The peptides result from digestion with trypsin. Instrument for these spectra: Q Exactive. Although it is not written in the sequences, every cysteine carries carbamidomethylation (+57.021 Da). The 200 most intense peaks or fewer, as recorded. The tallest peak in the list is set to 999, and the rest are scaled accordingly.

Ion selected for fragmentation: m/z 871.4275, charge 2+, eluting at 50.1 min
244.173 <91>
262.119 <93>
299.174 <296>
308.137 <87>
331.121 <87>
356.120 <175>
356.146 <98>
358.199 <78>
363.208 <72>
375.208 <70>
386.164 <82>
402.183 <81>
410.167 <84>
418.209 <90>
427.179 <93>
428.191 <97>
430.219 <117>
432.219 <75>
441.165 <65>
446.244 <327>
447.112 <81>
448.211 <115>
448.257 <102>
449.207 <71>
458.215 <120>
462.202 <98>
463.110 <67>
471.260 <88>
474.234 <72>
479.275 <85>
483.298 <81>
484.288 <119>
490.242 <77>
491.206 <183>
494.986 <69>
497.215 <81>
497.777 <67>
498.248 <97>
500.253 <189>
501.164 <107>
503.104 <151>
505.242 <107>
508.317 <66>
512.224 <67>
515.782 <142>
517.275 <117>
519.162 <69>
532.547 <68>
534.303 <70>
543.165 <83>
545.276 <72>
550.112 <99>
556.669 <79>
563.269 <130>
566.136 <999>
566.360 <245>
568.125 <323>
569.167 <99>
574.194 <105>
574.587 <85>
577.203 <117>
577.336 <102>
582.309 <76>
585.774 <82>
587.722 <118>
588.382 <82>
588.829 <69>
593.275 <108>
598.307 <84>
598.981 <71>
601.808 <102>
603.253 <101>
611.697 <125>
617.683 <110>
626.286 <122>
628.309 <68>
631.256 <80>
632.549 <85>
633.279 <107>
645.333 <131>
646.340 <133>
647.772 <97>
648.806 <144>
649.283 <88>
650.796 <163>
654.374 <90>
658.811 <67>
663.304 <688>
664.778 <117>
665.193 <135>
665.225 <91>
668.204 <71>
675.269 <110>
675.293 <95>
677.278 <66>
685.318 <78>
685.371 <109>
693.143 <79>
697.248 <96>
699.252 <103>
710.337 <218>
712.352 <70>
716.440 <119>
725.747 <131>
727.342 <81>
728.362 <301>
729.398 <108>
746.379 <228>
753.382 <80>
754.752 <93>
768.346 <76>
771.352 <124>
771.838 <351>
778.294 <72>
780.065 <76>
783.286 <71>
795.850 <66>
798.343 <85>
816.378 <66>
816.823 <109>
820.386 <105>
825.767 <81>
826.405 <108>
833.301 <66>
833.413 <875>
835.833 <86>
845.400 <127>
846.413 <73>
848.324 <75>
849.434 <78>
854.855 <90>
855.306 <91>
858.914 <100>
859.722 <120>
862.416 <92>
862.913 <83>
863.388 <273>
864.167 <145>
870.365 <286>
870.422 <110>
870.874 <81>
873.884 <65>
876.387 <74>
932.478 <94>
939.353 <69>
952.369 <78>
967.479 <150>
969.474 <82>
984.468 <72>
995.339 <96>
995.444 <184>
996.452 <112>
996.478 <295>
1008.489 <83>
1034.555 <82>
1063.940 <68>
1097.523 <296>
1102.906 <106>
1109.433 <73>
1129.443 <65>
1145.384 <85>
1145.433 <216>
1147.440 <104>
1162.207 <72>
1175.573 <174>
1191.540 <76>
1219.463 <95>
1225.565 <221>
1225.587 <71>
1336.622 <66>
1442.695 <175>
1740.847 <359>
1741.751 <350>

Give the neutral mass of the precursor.
By the relation M = (m/z − 1.00728) × 2, M is 1740.840 Da.

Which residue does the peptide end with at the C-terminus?
R = arginine.

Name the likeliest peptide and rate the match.
ANLFAQTYGLTGSQDR, very high, 99%

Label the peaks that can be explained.
* 299.174 = b3
* 418.209 = y3
* 446.244 = b4
* 500.253 = b5-NH3
* 505.242 = y4
* 517.275 = b5
* 628.309 = b6-NH3
* 645.333 = b6
* 648.806 = y12 2+
* 663.304 = y6
* 728.362 = b7-H2O
* 746.379 = b7
* 816.378 = y8-NH3
* 833.413 = y8
* 862.416 = p-H2O 2+
* 862.913 = p-H2O 2+ iso1
* 996.478 = y9
* 1097.523 = y10
* 1225.565 = y11

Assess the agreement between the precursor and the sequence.
A theoretical m/z of 871.4288 puts the error at -1.5 ppm.